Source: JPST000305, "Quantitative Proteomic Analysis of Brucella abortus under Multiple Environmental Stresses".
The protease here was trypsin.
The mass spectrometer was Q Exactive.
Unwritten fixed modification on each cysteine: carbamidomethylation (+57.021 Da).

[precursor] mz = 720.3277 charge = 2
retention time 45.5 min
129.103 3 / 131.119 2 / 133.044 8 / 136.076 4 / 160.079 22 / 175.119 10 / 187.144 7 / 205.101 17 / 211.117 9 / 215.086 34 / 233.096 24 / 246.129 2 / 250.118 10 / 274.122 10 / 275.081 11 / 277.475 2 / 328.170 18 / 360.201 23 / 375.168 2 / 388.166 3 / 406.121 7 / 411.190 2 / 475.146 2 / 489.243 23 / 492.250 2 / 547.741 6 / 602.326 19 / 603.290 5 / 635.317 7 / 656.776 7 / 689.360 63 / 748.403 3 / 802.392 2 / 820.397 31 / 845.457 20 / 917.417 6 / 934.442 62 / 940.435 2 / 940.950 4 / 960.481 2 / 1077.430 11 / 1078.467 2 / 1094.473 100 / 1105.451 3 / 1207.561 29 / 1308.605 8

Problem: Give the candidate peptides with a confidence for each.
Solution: MTICNMSIEGGAR (99%)

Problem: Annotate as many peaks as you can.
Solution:
- 133.044: immonium C(cam)
- 175.119: y1
- 205.101: a2
- 215.086: b2-18
- 233.096: b2
- 246.129: IC-28 internal
- 274.122: IC internal
- 275.081: CN internal
- 328.170: b3-18
- 360.201: y4
- 375.168: TIC internal
- 388.166: ICN internal
- 406.121: CNM internal
- 489.243: y5
- 547.741: y10^2
- 602.326: y6
- 689.360: y7
- 802.392: y8-18
- 820.397: y8
- 917.417: y9-17
- 934.442: y9
- 1094.473: y10
- 1207.561: y11
- 1308.605: y12

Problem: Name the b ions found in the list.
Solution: b2.

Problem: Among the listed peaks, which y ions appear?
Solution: y1, y4, y5, y6, y7, y8, y9, y10, y11 and y12.

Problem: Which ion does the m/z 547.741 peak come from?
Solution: m/z 547.741, ion y10^2, the last 10 residues (CNMSIEGGAR), charge 2+.

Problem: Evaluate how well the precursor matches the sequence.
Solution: That is an error of +2.9 ppm, since the calculated m/z is 720.3256.